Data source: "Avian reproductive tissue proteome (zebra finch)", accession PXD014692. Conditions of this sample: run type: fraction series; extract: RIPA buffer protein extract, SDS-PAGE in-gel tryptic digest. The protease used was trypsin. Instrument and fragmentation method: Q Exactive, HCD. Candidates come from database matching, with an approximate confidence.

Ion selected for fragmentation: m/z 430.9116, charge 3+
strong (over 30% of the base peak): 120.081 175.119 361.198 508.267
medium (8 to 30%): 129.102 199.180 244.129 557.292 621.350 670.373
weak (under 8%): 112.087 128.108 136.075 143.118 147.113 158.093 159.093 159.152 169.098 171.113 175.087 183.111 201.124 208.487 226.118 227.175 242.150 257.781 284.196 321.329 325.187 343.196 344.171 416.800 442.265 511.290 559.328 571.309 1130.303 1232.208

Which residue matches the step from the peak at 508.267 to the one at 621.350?
Spacing 113.083 -> leucine or isoleucine (L/I), residue mass 113.084.

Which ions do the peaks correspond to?
175.119 is y1+ +R, 361.198 is y2+ +W, 508.267 is y3+ +F, 621.350 is y4+ +L, 244.129 is b2+ +DK, 343.196 is b3+ +V, 442.265 is b4+ +V, 557.292 is b5+ +D, 670.373 is b6+ +L, 158.093 is y1-NH3+, 344.171 is y2-NH3+, 226.118 is b2-H2O+, 325.187 is b3-H2O+, 199.180 is int. LL-CO, 227.175 is int. LL, 112.087 is immonium R-NH3, 120.081 is immonium F, 159.093 is immonium W

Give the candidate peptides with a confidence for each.
DKVVDLLFWR
Estimated confidence: very high

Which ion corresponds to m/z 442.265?
The peak at m/z 442.265 is the ion b4+, which here means the first 4 residues (DKVV), charge 1+.

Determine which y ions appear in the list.
y1, y2, y3 and y4.

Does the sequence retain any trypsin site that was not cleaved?
1, located after K2.

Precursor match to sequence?
Error -0.2 ppm vs. calculated m/z 430.9117.